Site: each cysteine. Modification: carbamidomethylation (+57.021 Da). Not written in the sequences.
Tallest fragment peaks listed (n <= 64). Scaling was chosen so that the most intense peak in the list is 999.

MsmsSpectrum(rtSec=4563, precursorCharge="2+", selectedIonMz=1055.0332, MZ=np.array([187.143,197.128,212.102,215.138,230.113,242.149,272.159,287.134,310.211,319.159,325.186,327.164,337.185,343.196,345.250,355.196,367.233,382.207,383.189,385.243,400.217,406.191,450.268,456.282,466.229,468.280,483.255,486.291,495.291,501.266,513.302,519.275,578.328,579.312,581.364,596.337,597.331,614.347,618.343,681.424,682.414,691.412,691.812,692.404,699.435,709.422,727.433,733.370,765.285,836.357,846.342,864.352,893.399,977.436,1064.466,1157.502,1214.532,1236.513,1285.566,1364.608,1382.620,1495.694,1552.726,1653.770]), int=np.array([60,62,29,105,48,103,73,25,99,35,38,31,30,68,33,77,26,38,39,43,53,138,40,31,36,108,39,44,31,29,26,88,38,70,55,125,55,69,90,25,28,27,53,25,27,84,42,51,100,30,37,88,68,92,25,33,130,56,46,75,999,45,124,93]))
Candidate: LTLQTGLPAGTYCDVISGDK
Certainty: 99%
Modified residues: only the fixed ones; Precursor error: +2.8 ppm; Matched intensity: 71%; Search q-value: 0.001; Precursor neutral mass: 2108.052 Da; Cleavage: one end was not made by the enzyme
Annotated peaks: 187.143 a2; 197.128 b2-H2O; 212.102 int QT-H2O; 215.138 b2; 230.113 int QT; 242.149 int LQ; 272.159 int TGL; 287.134 int QTG; 310.211 b3-H2O; 319.159 y3; 325.186 int TLQ-H2O; 327.164 int PAGT; 343.196 int TLQ; 400.217 int LQTG; 406.191 y4; 456.282 b4; 501.266 y5-H2O; 519.275 y5; 596.337 b6-H2O; 614.347 b6; 618.343 y6; 691.812 y13++; 699.435 a7; 709.422 b7-H2O; 727.433 b7; 733.370 y7; 893.399 y8; 1157.502 y10; 1214.532 y11; 1285.566 y12; 1364.608 y13-H2O; 1382.620 y13; 1495.694 y14; 1552.726 y15; 1653.770 y16

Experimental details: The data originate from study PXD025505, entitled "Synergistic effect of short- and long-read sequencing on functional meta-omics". The sample: organism: human gut metagenome; material: feces; clinical group: healthy; extract: protein fraction from sequential DNA/RNA/protein extraction, in-gel tryptic digest. The digesting enzyme was trypsin. These spectra were measured on Q Exactive HF.